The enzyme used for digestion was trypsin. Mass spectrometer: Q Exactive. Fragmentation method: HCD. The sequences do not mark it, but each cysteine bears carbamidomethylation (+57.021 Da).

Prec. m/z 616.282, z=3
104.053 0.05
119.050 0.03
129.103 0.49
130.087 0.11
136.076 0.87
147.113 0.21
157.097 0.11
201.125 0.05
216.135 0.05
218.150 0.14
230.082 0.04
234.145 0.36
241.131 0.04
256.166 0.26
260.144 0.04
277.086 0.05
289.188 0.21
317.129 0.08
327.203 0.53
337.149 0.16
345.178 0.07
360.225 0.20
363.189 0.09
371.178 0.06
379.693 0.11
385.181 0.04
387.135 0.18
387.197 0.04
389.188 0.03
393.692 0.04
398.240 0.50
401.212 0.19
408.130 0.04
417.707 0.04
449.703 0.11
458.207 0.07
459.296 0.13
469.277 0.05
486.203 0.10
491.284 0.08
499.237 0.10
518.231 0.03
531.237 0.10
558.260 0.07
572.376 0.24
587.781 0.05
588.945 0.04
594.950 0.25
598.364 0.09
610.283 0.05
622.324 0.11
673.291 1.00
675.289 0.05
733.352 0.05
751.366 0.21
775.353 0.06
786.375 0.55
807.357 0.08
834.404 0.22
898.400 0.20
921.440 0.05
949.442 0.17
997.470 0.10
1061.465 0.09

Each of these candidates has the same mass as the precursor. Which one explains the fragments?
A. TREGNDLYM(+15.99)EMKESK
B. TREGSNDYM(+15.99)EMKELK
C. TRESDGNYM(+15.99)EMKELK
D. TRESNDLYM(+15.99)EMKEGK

TREGNDLYM(+15.99)EMKESK (A).

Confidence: 0.99
Fragment assignments: 104.05 = imm. M, 129.10 = y1-H2O, 130.09 = y1-NH3, 136.08 = imm. Y, 147.11 = y1, 216.14 = y2-H2O, 234.15 = y2, 241.13 = b2-NH3, 260.14 = int MK, 277.09 = int M(+15.99)E, 337.15 = b6++, 345.18 = y3-H2O, 363.19 = y3, 371.18 = int EMK-H2O, 385.18 = b7-NH3++, 387.20 = b3, 389.19 = int EMK, 393.69 = b7++, 417.71 = y7-CH4SO++, 449.70 = y7++, 491.28 = y4, 499.24 = y8-CH4SO++, 518.23 = int EMKE, 531.24 = y8++, 558.26 = b5, 587.78 = y9++, 594.95 = prec-CH4SO+++, 610.28 = prec-H2O+++, 622.32 = y5, 673.29 = b6, 733.35 = y6-H2O, 751.37 = y6, 786.38 = b7, 807.36 = b13++, 834.40 = y7-CH4SO, 898.40 = y7, 921.44 = a8, 949.44 = b8, 997.47 = y8-CH4SO, 1061.47 = y8